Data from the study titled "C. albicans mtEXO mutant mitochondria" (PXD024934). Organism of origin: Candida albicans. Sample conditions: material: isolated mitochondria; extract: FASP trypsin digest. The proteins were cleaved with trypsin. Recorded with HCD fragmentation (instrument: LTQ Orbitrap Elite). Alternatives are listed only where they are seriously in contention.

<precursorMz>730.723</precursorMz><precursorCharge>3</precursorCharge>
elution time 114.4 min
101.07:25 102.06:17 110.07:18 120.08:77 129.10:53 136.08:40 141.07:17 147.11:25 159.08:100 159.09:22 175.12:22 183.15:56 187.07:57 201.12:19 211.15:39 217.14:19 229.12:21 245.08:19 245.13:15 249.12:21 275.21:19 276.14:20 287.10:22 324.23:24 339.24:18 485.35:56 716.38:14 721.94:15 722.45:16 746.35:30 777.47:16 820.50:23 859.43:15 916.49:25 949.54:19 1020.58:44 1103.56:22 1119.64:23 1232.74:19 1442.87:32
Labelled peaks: {"101.07": "Imm-Q", "102.06": "Imm-E", "120.08": "Imm-F", "129.10": "y1-18", "136.08": "Imm-Y", "147.11": "y1", "159.08": "a2", "183.15": "PI-28 internal", "187.07": "b2", "211.15": "PI internal", "275.21": "y2", "276.14": "FQ internal", "287.10": "DGN internal", "324.23": "PIL internal", "339.24": "PIK internal", "485.35": "y4", "721.94": "y13^2", "722.45": "y13^2+i", "820.50": "y7", "949.54": "y8", "1020.58": "y9", "1119.64": "y10", "1232.74": "y11", "1442.87": "y13"}
Possible identities:
1. DADGNFQPILVAETAYPIKK - confident
Bonds covered: 10 of 19
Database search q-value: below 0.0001